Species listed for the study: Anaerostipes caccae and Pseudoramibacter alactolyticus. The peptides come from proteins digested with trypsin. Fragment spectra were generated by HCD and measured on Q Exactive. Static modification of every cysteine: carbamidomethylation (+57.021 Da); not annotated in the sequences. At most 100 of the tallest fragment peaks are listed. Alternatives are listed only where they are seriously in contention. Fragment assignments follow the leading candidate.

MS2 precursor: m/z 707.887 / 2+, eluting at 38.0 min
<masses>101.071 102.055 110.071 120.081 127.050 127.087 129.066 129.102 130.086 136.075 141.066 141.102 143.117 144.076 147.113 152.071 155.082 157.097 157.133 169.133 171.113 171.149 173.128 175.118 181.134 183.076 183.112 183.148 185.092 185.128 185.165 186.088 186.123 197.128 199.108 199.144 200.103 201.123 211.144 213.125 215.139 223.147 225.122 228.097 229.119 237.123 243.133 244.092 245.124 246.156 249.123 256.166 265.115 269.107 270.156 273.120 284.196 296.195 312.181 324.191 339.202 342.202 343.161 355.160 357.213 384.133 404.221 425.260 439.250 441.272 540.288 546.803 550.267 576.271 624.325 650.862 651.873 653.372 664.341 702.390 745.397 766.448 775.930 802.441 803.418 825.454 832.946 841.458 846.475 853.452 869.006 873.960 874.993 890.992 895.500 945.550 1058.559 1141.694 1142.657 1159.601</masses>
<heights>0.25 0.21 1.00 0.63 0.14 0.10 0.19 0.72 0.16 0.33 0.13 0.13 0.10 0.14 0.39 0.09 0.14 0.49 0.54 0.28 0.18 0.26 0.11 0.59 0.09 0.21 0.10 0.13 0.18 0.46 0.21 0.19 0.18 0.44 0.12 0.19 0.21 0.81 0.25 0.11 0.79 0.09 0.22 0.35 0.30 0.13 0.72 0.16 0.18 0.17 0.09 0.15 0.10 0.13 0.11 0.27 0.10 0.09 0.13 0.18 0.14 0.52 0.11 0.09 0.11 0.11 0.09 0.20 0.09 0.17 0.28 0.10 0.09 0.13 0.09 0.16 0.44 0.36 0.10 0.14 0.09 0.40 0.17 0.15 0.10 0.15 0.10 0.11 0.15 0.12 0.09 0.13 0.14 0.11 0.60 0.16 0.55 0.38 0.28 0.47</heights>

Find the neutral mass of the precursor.
1413.759 Da [(m/z − 1.00728) × 2].

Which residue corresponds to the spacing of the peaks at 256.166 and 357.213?
The spacing comes out at 101.047. That corresponds to threonine (T), residue mass 101.048.

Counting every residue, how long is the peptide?
It contains 12 residues.

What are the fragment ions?
102.055 -> imm. E | 110.071 -> imm. H | 129.102 -> a2 | 136.075 -> imm. Y | 157.097 -> b2 | 175.118 -> y1 | 256.166 -> b3 | 312.181 -> y2 | 339.202 -> b4-H2O | 342.202 -> int ILD | 357.213 -> b4 | 425.260 -> y3 | 439.250 -> y7-H2O^2 | 540.288 -> y4 | 653.372 -> y5 | 766.448 -> y6 | 895.500 -> y7 | 1058.559 -> y8 | 1159.601 -> y9

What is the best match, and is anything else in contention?
1. GVVTYEILDIHR: 0.99